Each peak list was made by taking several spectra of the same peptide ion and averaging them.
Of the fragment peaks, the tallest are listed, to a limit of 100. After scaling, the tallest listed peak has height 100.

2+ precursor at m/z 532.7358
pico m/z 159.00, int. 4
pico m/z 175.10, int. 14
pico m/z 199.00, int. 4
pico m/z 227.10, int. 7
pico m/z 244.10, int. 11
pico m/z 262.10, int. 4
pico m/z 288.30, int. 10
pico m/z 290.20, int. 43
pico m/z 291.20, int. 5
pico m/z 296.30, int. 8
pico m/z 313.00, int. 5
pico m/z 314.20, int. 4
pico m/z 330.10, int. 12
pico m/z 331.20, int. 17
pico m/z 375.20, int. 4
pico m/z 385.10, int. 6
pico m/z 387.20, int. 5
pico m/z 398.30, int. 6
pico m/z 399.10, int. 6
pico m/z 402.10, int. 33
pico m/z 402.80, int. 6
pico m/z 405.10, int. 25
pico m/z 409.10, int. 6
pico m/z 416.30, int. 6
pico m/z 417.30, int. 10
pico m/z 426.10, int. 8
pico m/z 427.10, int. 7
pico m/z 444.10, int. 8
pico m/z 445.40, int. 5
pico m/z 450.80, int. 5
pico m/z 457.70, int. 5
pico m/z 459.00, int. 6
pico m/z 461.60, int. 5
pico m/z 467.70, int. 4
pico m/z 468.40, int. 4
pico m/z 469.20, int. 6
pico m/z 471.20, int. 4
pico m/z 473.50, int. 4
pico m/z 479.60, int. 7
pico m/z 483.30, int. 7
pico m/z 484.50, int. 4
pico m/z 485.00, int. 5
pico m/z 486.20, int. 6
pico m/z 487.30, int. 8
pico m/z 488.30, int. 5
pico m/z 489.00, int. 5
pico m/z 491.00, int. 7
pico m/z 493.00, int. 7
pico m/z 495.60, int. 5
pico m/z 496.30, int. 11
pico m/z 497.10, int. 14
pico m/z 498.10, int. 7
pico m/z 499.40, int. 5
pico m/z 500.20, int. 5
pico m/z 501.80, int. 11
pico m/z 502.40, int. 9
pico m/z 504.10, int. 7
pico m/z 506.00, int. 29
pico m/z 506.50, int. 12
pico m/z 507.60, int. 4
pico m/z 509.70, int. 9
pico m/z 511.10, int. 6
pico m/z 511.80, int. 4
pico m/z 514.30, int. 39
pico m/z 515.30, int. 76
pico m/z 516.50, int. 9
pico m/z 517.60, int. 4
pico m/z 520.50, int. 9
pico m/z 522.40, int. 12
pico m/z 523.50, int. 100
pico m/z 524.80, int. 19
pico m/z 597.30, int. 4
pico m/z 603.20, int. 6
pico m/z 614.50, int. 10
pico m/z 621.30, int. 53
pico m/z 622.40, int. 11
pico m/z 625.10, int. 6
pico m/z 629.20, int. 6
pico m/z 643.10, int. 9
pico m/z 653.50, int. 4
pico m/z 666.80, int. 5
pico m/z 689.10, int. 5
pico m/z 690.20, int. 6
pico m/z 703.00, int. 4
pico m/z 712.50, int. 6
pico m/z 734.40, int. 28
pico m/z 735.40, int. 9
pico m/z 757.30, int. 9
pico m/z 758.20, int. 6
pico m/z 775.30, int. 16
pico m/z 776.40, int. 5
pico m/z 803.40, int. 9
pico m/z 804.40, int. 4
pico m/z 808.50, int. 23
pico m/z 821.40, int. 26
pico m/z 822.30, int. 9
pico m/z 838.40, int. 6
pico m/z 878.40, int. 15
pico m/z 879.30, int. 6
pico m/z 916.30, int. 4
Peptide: WGSLSEDDR (99%)
Modifications: none | Molecular formula: C44H65N13O18 | Calculated monoisotopic mass: 1063.4571 Da | From protein: HMG box-containing protein C28F2.11 (SPBC28F2.11, Q9USU7) | Protein positions: 157-165 | Taxon: Schizosaccharomyces pombe | Order not fixed by the main ion series: S5-E6
Peak annotations: y1+ 175.10 | b2+ 244.10 | y2+ 290.20 | b3+ 331.20 | y3-H2O+ 387.20 | y3+ 405.10 | a4+ 416.30 | b4+ 444.10 | prec-H2O++ 523.50 | y5+ 621.30 | y5+ M+1 622.40 | y6+ 734.40 | y6+ M+1 735.40 | b7-H2O+ 757.30 | b7+ 775.30 | b7+ M+1 776.40 | y7-H2O+ 803.40 | y7+ 821.40 | y7+ M+1 822.30 | y8+ 878.40 | y8+ M+1 879.30

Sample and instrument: The origin of the sample is Schizosaccharomyces pombe. Fragmented by CID. Low-resolution MS/MS; allow 0.5 m/z on fragment masses.